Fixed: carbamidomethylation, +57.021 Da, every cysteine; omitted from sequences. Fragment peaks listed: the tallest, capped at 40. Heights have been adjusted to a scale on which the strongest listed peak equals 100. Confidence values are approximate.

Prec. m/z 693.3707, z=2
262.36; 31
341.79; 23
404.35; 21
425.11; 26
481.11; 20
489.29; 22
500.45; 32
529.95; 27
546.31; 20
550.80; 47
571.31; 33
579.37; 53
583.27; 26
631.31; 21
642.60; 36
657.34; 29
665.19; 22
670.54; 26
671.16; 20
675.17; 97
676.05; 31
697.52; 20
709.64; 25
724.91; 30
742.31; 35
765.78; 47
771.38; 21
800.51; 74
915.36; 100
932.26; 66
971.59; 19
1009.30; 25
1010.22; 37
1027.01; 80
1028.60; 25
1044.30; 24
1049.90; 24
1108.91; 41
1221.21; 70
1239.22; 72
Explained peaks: 800.51 [y7], 915.36 [y8], 1044.30 [y9], 579.37 [y10^2], 341.79 [b3], 771.38 [b7], 1027.01 [b9], 1239.22 [b11], 1009.30 [b9-H2O]
Plausible peptides:
  EVLEDNAQQVLK, 0.99
Formula: C59H100N16O22 | Explained intensity: 32% | Bonds covered: 7 of 11 | Protein: Cof subfamily protein (Haloacid dehalogenase superfamily)/HAD superfamily hydrolase (TIGR01484 family) (C8U37_12317, A0A2T5IBP5) | Species: Trichococcus patagoniensis | Precursor neutral mass: 1384.727 Da | Residues the ladder does not order: E1-V2, N6-A7, V10-L11

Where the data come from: The sample was sourced from Trichococcus patagoniensis. Conditions of this sample: strain: DSM 18806T; material: cells; treatment: growth at 30 °C; extract: French press lysate, in-gel tryptic digest; fraction: gel slice c. The protein sample was treated with trypsin for digestion. Measured on LTQ Orbitrap (CID). MS2 resolution: low (0.5 m/z tolerance).